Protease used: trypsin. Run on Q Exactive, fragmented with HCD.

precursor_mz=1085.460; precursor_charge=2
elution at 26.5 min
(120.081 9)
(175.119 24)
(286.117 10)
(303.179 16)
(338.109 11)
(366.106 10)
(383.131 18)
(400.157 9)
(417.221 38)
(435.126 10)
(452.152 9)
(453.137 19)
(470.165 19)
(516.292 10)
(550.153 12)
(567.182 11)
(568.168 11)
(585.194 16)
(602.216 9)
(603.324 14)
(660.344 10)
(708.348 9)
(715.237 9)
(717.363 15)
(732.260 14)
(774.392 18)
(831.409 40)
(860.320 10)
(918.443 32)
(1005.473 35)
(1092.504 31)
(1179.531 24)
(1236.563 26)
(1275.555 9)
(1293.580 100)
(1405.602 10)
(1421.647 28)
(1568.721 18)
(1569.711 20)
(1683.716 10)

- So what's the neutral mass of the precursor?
  With 1.00728 as the proton mass, (m/z − 1.00728) × 2 = 2168.905 Da.

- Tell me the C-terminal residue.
  R, arginine.

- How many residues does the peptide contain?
  The peptide is 24 residues long.

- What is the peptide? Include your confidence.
  GGGNNSDFQGGSSSSGGGGSVNQR [very strong]

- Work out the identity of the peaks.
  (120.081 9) imm. F
(175.119 24) y1
(286.117 10) b4
(303.179 16) y2
(338.109 11) ?
(366.106 10) ?
(383.131 18) b5-NH3
(400.157 9) b5
(417.221 38) y3
(435.126 10) ?
(452.152 9) ?
(453.137 19) ?
(470.165 19) b6-NH3
(516.292 10) y4
(550.153 12) ?
(567.182 11) ?
(568.168 11) ?
(585.194 16) b7-NH3
(602.216 9) b7
(603.324 14) y5
(660.344 10) y6
(708.348 9) ?
(715.237 9) ?
(717.363 15) y7
(732.260 14) b8-NH3
(774.392 18) y8
(831.409 40) y9
(860.320 10) b9-NH3
(918.443 32) y10
(1005.473 35) y11
(1092.504 31) y12
(1179.531 24) y13
(1236.563 26) y14
(1275.555 9) y15-H2O
(1293.580 100) y15
(1405.602 10) ?
(1421.647 28) y16
(1568.721 18) y17
(1569.711 20) y17+i
(1683.716 10) y18

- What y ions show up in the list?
  y1, y2, y3, y4, y5, y6, y7, y8, y9, y10, y11, y12, y13, y14, y15, y16, y17 and y18.

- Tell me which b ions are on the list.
  b4, b5 and b7.